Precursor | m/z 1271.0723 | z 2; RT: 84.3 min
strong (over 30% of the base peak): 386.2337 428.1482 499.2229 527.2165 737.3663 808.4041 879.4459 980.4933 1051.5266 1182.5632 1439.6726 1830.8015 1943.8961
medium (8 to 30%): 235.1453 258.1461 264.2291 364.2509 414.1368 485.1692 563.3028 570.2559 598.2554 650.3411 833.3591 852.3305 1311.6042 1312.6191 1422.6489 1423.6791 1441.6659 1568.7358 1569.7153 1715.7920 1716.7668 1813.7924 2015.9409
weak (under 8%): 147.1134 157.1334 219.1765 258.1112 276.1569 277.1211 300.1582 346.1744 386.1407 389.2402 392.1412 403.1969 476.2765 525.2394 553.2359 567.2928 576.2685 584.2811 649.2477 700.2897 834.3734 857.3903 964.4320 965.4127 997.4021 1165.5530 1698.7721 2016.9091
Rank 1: LC[+47.9847]YVALDFEQEMATAASSSSLEK [85%]
Mods: trioxidation on C2 | Explained intensity: 73% | Backbone bonds with an ion: 20 of 22 | Observed mass: 2540.130 Da | Residues whose order the peaks leave open: L1-Y3
Annotated peaks: 147.1134 is y1, 276.1569 is y2, 389.2402 is y3, 476.2765 is y4, 563.3028 is y5, 650.3411 is y6, 737.3663 is y7, 808.4041 is y8, 879.4459 is y9, 980.4933 is y10, 1051.5266 is y11, 1182.5632 is y12, 1311.6042 is y13, 1439.6726 is y14, 1568.7358 is y15, 1715.7920 is y16, 1830.8015 is y17, 1943.8961 is y18, 428.1482 is b3, 527.2165 is b4, 598.2554 is b5, 258.1461 is y2-H2O, 1165.5530 is y12-NH3, 1422.6489 is y14-NH3, 1698.7721 is y16-NH3, 1813.7924 is y17-NH3, 499.2229 is a4, 258.1112 is int EQ, 277.1211 is int FE, 300.1582 is int ALD, 414.1368 is int C[+47.9847]YV, 485.1692 is int C[+47.9847]YVA

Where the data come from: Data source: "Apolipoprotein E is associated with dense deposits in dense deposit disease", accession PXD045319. The specimen is from Homo sapiens. FFPE kidney sections; glomeruli laser-microdissected, heat-extracted in Tris/zwittergent, reduced (TCEP), alkylated, trypsin/LysC digested; nanoLC C18 80-min gradient, DDA on Orbitrap Exploris 480 or Q Exactive HF. Conditions of this sample: material: laser-microdissected glomeruli (FFPE kidney biopsy); clinical group: C3 glomerulonephritis. Protein digestion was performed with trypsin.